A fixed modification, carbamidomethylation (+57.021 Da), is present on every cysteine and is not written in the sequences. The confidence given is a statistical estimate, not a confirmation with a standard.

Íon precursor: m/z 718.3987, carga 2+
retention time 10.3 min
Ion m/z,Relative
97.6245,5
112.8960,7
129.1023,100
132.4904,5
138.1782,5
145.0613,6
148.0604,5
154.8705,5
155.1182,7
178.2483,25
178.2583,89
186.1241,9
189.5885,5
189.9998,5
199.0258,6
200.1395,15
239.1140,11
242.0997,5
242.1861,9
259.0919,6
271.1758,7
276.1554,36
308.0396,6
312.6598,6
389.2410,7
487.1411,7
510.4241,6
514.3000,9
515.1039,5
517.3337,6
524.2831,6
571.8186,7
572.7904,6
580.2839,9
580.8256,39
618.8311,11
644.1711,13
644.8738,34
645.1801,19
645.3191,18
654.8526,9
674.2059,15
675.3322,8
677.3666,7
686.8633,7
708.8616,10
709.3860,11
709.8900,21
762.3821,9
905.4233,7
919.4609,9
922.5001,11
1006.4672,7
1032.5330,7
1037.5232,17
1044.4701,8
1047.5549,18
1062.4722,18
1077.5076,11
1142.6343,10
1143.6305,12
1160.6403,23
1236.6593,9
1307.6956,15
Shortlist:
#1 KAAKDYNQKLKE (near certain, 99%)
Molecular formula: C63H106N18O20
Theoretical neutral mass: 1434.7831 Da
Matched intensity: 40%
Cleavages seen: 10 of 11
Protein match: DDB1- and CUL4-associated factor 13 (DCAF13, Q9NV06)
Location: 368-379
Protein's organism: Homo sapiens
Observed mass: 1434.783 Da
Identified fragments: 148.0604 y1; 200.1395 b2; 271.1758 b3; 276.1554 y2; 389.2410 y3; 514.3000 b5; 517.3337 y4; 524.2831 b9(2+); 571.8186 b10-H2O(2+); 580.8256 b10(2+); 618.8311 y10(2+); 644.8738 b11(2+); 677.3666 b6; 709.3860 precursor-H2O(2+); 709.8900 precursor-NH3(2+); 919.4609 b8; 922.5001 y7; 1037.5232 y8; 1047.5549 b9; 1142.6343 b10-H2O; 1143.6305 b10-H2O iso1; 1160.6403 b10; 1236.6593 y10; 1307.6956 y11

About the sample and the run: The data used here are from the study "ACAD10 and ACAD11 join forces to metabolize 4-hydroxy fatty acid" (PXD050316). The sample under study is from Homo sapiens. Sample details: material: cell lysate affinity pull-down; extract: anti-HA pull-down. Digestion enzyme: Glu-C. The peptide ions were fragmented by HCD; the mass spectrometer was Orbitrap Fusion Lumos.